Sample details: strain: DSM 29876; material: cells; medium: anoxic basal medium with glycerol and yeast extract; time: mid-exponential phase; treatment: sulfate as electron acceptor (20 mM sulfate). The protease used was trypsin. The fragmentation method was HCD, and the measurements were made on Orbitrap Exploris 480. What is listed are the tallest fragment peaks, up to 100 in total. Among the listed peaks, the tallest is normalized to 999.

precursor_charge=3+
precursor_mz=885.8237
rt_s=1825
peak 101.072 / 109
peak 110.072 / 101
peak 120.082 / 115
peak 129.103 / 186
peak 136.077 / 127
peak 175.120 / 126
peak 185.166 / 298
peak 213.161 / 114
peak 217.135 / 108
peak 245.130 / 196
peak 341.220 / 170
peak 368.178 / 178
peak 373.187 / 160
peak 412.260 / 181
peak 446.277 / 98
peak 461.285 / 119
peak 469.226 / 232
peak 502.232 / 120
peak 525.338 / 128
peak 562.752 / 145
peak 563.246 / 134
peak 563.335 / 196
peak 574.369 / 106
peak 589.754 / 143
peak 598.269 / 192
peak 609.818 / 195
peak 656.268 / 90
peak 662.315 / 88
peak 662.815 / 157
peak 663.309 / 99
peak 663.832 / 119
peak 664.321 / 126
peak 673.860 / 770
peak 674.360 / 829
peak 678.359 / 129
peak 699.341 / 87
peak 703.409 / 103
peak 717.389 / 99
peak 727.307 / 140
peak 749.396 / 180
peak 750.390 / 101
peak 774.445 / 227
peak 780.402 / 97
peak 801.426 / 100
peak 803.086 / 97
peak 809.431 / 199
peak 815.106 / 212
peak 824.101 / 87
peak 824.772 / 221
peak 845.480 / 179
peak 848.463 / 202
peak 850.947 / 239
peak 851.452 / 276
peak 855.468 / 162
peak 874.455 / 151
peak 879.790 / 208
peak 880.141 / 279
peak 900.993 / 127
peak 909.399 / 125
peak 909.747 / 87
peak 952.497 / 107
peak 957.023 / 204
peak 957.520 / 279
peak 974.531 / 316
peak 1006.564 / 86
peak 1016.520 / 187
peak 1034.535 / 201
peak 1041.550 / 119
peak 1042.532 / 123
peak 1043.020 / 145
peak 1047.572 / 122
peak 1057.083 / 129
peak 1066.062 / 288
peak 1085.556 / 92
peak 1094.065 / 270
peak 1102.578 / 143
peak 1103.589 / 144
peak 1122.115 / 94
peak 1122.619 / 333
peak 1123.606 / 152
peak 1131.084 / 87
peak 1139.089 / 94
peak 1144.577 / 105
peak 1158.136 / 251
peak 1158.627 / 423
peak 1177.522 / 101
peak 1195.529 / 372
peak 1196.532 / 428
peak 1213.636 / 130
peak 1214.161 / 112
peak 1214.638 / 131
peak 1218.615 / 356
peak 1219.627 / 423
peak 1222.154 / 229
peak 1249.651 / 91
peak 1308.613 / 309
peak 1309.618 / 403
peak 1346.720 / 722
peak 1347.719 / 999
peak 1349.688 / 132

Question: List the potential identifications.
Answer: LVQALVKRPSLTGEEGEVADFLQR
Assignment confidence: 99%
Close rivals: none

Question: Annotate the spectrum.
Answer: 101.072 = Q immonium | 120.082 = F immonium | 175.120 = y1 | 185.166 = a2 | 213.161 = b2 | 341.220 = b3 | 412.260 = b4 | 525.338 = b5 | 563.335 = y4 | 678.359 = y5 | 749.396 = y6 | 815.106 = y22³⁺ | 848.463 = y7 | 880.141 = precursor-NH3³⁺ | 952.497 = y17²⁺ | 1016.520 = y18²⁺ | 1034.535 = y9 | 1066.062 = y19²⁺ | 1122.619 = y20²⁺ | 1158.136 = y21²⁺ | 1213.636 = y22-NH3²⁺ | 1222.154 = y22²⁺
Probably co-isolated: MVHTPWNEEAIPFQEAAEIGTRK, 3+, precursor 885.44. Ions: 368.178 = b3 | 461.285 = y4 | 469.226 = b4 | 574.369 = y5 | 703.409 = y6 | 974.531 = y9 | 1195.529 = b10 | 1308.613 = b11 | 1346.720 = y12